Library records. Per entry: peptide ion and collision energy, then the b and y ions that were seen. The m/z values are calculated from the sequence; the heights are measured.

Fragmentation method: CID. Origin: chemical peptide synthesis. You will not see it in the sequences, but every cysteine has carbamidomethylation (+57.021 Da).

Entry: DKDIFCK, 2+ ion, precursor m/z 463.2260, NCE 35
147.113|3% (y1+)
236.624|1% (b4++)
244.129|11% (b2+)
307.143|12% (y2+)
310.158|1% (b5++)
359.156|15% (b3+)
390.173|1% (b6++)
405.713|83% (y6++)
454.212|61% (y3+)
472.240|7% (b4+)
567.296|35% (y4+)
619.309|4% (b5+)
682.323|100% (y5+)
779.339|7% (b6+)
810.418|1% (y6+)

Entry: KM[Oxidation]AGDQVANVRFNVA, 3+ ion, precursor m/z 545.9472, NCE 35
189.123|2% (y2+)
260.115|1% (b5++)
276.138|1% (b2+)
303.166|1% (y3+)
324.145|2% (b6++)
347.175|1% (b3+)
353.206|1% (y6++)
373.679|13% (b7++)
404.196|1% (b4+)
409.197|24% (b8++)
410.227|5% (y7++)
445.746|7% (y8++)
450.235|5% (y4+)
466.219|9% (b9++)
495.280|3% (y9++)
519.223|2% (b5+)
559.309|1% (y10++)
593.803|22% (b11++)
606.336|12% (y5+)
616.823|1% (y11++)
645.333|1% (y12++)
647.282|7% (b6+)
667.338|7% (b12++)
680.852|1% (y13++)
705.404|4% (y6+)
724.359|100% (b13++)
746.350|9% (b7+)
754.370|1% (y14++)
773.893|93% (b14++)
817.387|3% (b8+)
819.447|20% (y7+)
890.484|5% (y8+)
931.430|1% (b9+)
989.553|1% (y9+)
1030.499|1% (b10+)

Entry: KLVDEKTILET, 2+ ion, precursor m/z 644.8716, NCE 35
242.186|5% (b2+)
249.108|3% (y2+)
293.166|1% (b5++)
341.255|15% (b3+)
357.213|1% (b6++)
362.192|4% (y3+)
417.234|1% (y7++)
456.282|42% (b4+)
464.279|4% (b8++)
475.276|2% (y4+)
520.821|9% (b9++)
524.282|1% (y9++)
576.324|34% (y5+)
580.824|1% (y10++)
585.324|100% (b5+)
585.342|100% (b10++)
704.419|7% (y6+)
713.419|10% (b6+)
814.467|4% (b7+)
833.461|33% (y7+)
927.551|33% (b8+)
948.488|18% (y8+)
1040.635|38% (b9+)
1047.557|28% (y9+)
1160.641|22% (y10+)
1169.678|2% (b10+)

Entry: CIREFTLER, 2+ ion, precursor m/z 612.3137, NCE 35
175.119|10% (y1+)
274.122|5% (b2+)
280.136|1% (b4++)
304.162|5% (y2+)
333.184|1% (y5++)
353.671|1% (b5++)
404.195|2% (b6++)
417.246|7% (y3+)
430.223|12% (b3+)
460.737|1% (b7++)
475.756|6% (y7++)
518.293|16% (y4+)
525.258|4% (b8++)
532.298|9% (y8++)
559.266|22% (b4+)
665.362|38% (y5+)
706.334|10% (b5+)
794.404|44% (y6+)
807.382|22% (b6+)
920.466|36% (b7+)
950.505|1% (y7+)
1049.508|100% (b8+)
1063.589|1% (y8+)

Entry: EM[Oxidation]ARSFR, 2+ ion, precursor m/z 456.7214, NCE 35
175.119|15% (y1+)
277.085|5% (b2+)
296.131|1% (b5++)
318.682|19% (y5++)
322.187|9% (y2+)
369.666|16% (b6++)
392.200|100% (y6++)
409.219|55% (y3+)
504.223|10% (b4+)
565.320|27% (y4+)
591.255|11% (b5+)
636.358|10% (y5+)
738.324|21% (b6+)
783.393|6% (y6+)